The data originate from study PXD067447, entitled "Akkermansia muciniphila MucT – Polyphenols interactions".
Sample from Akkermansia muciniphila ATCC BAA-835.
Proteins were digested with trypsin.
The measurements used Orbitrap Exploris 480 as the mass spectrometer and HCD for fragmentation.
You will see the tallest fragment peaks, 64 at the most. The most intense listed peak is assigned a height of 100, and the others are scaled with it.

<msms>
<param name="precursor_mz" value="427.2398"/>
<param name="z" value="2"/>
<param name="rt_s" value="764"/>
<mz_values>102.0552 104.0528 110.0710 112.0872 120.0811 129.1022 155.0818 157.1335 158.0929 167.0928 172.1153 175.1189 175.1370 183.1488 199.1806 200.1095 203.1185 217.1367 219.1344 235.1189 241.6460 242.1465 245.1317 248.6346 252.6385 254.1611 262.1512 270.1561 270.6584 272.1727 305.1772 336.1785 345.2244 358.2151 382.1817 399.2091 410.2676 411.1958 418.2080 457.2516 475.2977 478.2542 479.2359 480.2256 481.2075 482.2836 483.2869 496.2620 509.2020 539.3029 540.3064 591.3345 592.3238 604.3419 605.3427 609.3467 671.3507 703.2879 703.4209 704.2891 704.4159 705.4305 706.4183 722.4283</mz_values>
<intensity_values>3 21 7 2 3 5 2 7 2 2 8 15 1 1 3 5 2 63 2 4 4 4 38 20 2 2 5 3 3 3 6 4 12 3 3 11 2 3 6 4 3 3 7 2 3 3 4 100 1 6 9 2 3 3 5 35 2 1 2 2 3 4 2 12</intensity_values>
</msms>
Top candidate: MLLPHSR [secure]
PTMs: none | Precursor error: +1.2 ppm | From protein: histidine kinase (Amuc_1727, B2UMI9) | Location: 236-242 | Order taken from the database: none
Labelled peaks: 104.0528 imm M, 110.0710 imm H, 112.0872 imm R-NH3, 158.0929 y1-NH3, 175.1189 y1, 217.1367 a2, 235.1189 int PH, 245.1317 b2, 248.6346 y4²⁺, 262.1512 y2, 305.1772 y5²⁺, 358.2151 b3, 382.1817 y3-NH3, 399.2091 y3, 478.2542 y4-H2O, 479.2359 y4-NH3, 496.2620 y4, 591.3345 y5-H2O, 592.3238 b5, 609.3467 y5, 704.4159 y6-H2O, 722.4283 y6